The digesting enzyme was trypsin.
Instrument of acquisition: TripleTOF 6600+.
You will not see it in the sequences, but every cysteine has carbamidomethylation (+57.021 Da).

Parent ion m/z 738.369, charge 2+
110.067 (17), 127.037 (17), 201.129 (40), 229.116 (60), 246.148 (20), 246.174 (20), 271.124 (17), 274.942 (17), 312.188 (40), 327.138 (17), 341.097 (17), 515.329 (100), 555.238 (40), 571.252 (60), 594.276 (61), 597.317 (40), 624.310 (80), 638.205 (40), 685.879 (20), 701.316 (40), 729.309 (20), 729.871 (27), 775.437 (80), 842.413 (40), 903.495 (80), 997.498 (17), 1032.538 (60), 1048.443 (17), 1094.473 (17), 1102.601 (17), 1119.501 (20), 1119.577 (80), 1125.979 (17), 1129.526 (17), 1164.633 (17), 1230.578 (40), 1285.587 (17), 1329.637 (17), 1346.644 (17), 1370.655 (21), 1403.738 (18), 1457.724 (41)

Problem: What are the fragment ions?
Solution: 775.437: y7; 903.495: y8 +Q; 1032.538: y9 +E; 1119.577: y10 +S; 624.310: y11(2+) +Q; 229.116: b2 +DI; 701.316: b6; 1129.526: b10; 1230.578: b11 +T; 1329.637: b12 +V; 555.238: b5-H2O; 729.871: precursor-NH3(2+)

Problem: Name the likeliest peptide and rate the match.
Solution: DIQSEQGKNETVK
Estimated confidence: 99%

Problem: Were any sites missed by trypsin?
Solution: Yes, 1; the enzyme did not cut after K8.

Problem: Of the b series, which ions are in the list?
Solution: b2, b6, b10, b11 and b12.